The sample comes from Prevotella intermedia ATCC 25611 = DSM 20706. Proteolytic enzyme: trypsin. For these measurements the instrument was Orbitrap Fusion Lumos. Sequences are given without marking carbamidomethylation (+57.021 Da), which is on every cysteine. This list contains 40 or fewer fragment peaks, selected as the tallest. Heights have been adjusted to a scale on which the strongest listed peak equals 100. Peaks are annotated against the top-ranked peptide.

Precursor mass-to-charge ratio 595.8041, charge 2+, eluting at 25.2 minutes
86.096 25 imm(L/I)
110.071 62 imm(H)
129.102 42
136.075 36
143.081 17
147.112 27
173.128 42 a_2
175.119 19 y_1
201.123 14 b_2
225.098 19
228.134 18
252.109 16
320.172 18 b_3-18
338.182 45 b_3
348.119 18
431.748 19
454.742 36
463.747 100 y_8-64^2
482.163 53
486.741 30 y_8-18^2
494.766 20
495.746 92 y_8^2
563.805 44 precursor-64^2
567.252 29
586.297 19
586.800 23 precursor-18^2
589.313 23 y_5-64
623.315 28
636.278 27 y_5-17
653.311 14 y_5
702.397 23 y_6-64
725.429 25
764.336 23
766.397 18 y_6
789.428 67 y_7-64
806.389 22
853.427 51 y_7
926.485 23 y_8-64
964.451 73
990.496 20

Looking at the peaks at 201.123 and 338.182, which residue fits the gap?
The distance between the peaks is 137.059, which fits the residue mass of histidine (H), 137.059.

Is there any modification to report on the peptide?
Yes. Modification(s): oxidation on M7 and oxidation on M9.

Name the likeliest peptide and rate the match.
TVHSLLM(ox)AM(ox)R - firm

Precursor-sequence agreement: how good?
With a calculated m/z of 595.8047, the error comes to -0.9 ppm.

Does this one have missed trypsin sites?
None.